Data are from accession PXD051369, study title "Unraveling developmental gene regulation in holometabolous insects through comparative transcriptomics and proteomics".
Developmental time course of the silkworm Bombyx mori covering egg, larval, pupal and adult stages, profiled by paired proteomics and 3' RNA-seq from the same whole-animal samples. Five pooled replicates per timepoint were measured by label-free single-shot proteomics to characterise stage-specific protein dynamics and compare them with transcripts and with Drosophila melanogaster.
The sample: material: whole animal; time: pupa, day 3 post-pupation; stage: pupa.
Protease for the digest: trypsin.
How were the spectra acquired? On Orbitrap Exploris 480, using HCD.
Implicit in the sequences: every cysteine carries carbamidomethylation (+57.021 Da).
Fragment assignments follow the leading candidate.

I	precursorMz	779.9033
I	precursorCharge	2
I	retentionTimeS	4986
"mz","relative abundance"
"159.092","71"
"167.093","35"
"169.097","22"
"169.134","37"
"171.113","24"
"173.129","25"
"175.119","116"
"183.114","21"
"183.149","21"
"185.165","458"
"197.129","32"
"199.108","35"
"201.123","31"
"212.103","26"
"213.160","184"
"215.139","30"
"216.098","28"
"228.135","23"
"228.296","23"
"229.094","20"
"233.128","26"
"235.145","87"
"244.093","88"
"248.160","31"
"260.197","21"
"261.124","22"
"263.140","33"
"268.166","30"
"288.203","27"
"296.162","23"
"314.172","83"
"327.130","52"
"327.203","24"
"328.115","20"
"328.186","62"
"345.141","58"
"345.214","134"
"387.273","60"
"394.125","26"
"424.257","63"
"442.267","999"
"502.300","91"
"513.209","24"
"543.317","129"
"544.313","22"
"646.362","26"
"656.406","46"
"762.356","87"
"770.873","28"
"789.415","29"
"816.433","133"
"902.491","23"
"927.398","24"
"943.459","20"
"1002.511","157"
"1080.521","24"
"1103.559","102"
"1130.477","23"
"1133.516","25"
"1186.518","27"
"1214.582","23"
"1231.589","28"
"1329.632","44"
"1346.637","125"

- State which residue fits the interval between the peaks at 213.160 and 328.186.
  The gap amounts to 115.026; the matching residue is aspartate (D) at residue mass 115.027.

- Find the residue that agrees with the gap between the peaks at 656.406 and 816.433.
  The separation is 160.027, consistent with cysteine (C) with carbamidomethylation at residue mass 160.031.

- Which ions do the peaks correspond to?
  248.160: y(2), 345.214: y(3), 442.267: y(4), 543.317: y(5), 656.406: y(6), 816.433: y(7), 1002.511: y(8), 1103.559: y(9), 1346.637: y(11), 213.160: b(2), 328.186: b(3), 1214.582: b(10), 327.203: y(3)-H2O, 424.257: y(4)-H2O, 1329.632: y(11)-NH3, 185.165: a(2), 171.113: internal TP-CO, 197.129: internal LT-H2O, 199.108: internal TP, 215.139: internal LT, 216.098: internal DQ-CO, 244.093: internal DQ, 296.162: internal TPP, 327.130: internal DQT-H2O, 345.141: internal DQT, 159.092: imm. W

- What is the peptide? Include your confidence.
  1. LVDQTWCLTPPTK - almost certain

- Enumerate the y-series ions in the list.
  y2, y3, y4, y5, y6, y7, y8, y9 and y11.

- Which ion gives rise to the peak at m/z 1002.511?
  The ion observed at m/z 1002.511 is y(8). It represents the last 8 residues (WCLTPPTK), charge 1+.

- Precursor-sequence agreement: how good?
  The calculated m/z comes out at 779.9003, for an error of +3.8 ppm.